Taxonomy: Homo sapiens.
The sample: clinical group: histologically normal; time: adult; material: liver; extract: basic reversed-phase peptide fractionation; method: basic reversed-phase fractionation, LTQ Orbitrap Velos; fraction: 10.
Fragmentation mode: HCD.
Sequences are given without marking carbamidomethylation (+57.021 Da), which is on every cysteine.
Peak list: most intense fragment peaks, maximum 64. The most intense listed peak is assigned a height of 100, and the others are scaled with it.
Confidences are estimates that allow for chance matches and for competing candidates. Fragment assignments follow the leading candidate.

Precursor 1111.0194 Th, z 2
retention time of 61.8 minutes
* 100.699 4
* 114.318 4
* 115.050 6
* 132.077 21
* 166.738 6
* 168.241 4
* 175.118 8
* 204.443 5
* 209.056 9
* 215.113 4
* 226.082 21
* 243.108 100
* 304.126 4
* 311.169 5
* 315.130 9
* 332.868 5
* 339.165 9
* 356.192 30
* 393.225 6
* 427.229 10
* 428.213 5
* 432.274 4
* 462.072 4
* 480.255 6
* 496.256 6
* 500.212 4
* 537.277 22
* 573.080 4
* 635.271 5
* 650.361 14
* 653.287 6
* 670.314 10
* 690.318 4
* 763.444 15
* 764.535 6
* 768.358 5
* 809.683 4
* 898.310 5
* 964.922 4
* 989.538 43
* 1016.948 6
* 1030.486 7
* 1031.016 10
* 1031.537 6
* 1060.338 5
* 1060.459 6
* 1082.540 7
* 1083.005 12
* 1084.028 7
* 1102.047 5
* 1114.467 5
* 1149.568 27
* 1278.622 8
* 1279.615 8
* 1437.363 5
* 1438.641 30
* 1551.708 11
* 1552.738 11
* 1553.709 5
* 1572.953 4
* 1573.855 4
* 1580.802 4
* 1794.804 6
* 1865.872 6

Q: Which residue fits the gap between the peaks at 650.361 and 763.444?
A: Observed 113.083, residue mass 113.084, matched to leucine or isoleucine (L/I).

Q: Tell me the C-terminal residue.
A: That is arginine (R).

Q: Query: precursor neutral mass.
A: 2220.024 Da, the result of (m/z minus 1.00728) times 2.

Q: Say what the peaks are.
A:
175.118: y1 +R
393.225: y3 +AF
480.255: y4 +S
537.277: y5 +G
650.361: y6 +L
763.444: y7 +L
989.538: y9 +PE
1149.568: y10 +C
1278.622: y11 +E
1438.641: y12 +C
1794.804: y15 +NEL
243.108: b2 +NQ
356.192: b3 +I
427.229: b4 +A
670.314: b6 +NE
226.082: b2-NH3
339.165: b3-NH3
653.287: b6-NH3
215.113: a2
315.130: ANE internal
428.213: IANE internal
500.212: CPEL internal
1279.615: y11 M+1

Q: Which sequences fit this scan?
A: NQIANELCECPELLGSAFR
Probability: 99%

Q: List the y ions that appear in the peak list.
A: y1, y3, y4, y5, y6, y7, y9, y10, y11, y12 and y15.